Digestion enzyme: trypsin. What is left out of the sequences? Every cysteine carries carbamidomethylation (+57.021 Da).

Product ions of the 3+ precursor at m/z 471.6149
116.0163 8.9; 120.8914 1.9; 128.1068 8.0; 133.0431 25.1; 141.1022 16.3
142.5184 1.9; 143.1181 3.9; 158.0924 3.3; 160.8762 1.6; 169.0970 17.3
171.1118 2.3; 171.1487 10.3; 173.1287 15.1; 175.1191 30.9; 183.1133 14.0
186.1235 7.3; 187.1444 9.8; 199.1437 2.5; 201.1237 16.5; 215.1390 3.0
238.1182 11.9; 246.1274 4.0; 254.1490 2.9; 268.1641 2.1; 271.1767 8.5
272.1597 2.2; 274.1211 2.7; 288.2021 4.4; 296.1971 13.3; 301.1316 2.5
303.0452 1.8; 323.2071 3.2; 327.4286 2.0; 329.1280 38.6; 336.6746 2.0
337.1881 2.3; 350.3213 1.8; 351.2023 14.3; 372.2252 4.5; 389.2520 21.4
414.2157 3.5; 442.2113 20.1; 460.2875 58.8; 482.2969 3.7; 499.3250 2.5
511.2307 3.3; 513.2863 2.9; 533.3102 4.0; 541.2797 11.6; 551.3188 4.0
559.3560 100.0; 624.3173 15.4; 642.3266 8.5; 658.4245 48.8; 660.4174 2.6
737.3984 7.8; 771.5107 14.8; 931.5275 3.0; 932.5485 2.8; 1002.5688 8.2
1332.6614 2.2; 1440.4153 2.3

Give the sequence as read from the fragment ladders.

The precursor ion at m/z 471.6149 carries charge 3+, so its neutral mass is 1411.823 Da.

y ions read from the C-terminal end; the starting point is water plus a proton (19.018):
y1 175.1191: +156.1013 = R
y2 288.2021: +113.0830 = L/I
y3 389.2520: +101.0499 = T
y4 460.2875: +71.0355 = A
y5 559.3560: +99.0685 = V
y6 658.4245: +99.0685 = V
y7 771.5107: +113.0862 = L/I
y8 931.5275: +160.0168 = C(+57.02)
y9 1002.5688: +71.0413 = A
Interval from the last y ion to the full peptide (MH+): 410.26 = a stretch that the mass alone does not identify

b ions read from the N-terminal end; the starting point is a proton (1.007):
b2 201.1237: +200.1164 = a gap that could be L/I + S, or T + V
b(n) 482.2969: +281.1732 = a stretch that the mass alone does not identify
b(n) 642.3266: +160.0297 = C(+57.02)

The complement of y 1002.5688 lies 210.14 from b 201.1237: a gap that could be L/I + P

These singly charged ions give only part of the sequence: [200.1164 Da][210.14 Da]ACLVVATLR. L stands for leucine or isoleucine, which have the same mass.

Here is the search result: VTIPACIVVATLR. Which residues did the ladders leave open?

VT weighs 200.116, for the gap of 200.1164.
IP weighs 210.137, for the gap of 210.14.
The peptide's calculated mass is 1411.822 Da.

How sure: confident, 99%
Interpreted peaks: 133.0431 = Imm-C(cam), 141.1022 = internal PA-CO, 143.1181 = internal VA-CO, 158.0924 = y1-NH3, 169.0970 = internal PA, 171.1118 = internal VA, 171.1487 = internal VV-CO, 173.1287 = a2, 175.1191 = y1, 183.1133 = b2-H2O, 186.1235 = y3-H2O^2, 187.1444 = internal TI-CO, 199.1437 = internal VV, 201.1237 = b2, 215.1390 = internal TI, 246.1274 = internal CI-CO, 254.1490 = internal VAT-H2O, 271.1767 = y2-NH3, 272.1597 = internal VAT, 274.1211 = internal CI, 288.2021 = y2, 296.1971 = b3-H2O, 329.1280 = internal PAC, 372.2252 = y3-NH3, 389.2520 = y3, 442.2113 = internal IPAC, 460.2875 = y4, 482.2969 = b5, 541.2797 = internal PACIV, 559.3560 = y5, 624.3173 = b6-H2O, 642.3266 = b6, 658.4245 = y6, 737.3984 = b7-H2O, 771.5107 = y7, 931.5275 = y8, 1002.5688 = y9